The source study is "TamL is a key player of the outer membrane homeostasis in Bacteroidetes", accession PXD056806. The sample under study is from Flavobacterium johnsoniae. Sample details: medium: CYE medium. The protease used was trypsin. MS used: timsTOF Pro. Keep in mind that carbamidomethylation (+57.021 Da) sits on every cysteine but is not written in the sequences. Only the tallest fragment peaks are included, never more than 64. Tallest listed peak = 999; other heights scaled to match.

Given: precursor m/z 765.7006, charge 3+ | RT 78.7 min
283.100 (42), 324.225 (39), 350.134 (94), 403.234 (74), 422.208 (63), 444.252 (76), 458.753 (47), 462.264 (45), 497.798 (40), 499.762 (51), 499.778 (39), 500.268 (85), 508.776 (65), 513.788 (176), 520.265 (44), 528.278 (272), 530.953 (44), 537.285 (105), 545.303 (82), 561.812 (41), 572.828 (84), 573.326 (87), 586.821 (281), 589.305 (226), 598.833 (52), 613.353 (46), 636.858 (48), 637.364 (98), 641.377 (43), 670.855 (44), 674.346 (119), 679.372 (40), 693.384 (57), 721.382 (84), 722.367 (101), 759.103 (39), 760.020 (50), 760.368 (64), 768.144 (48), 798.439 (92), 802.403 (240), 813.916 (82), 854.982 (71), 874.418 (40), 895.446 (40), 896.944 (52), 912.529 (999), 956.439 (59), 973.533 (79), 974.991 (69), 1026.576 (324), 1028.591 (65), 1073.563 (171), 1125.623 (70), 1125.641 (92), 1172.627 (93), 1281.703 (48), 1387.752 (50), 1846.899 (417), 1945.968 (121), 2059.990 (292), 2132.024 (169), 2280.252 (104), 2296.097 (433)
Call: YADVGYNAGDFESYLKDVLR
Certainty: 0.90
Modifications: none
Monoisotopic mass: 2294.0855 Da
Intensity explained: 15%
Backbone bonds with an ion: 7 of 19
From protein: Phosphoribosylformylglycinamidine synthase (purL, A5FAQ1)
Residues: 569-588
Protein's organism: Flavobacterium johnsoniae
Observed mass: 2294.080 Da
Residues the ladder does not order: A2-D3, N7-A8, G9-F11, E12-R20
Annotated peaks: 350.134 is b3; 561.812 is y9 2+; 721.382 is y12 2+; 760.020 is precursor-NH3 3+; 813.916 is y14 2+; 895.446 is y15 2+; 1846.899 is y16; 1945.968 is y17; 2132.024 is y19
Probable co-eluting peptide: RTSSLEQLTGVVNPLIWEVR [z=3] - 545.303 is b5; 674.346 is b6; 802.403 is b7; 912.529 is y7; 1026.576 is y8; 1073.563 is b10; 1125.641 is y9; 1172.627 is b11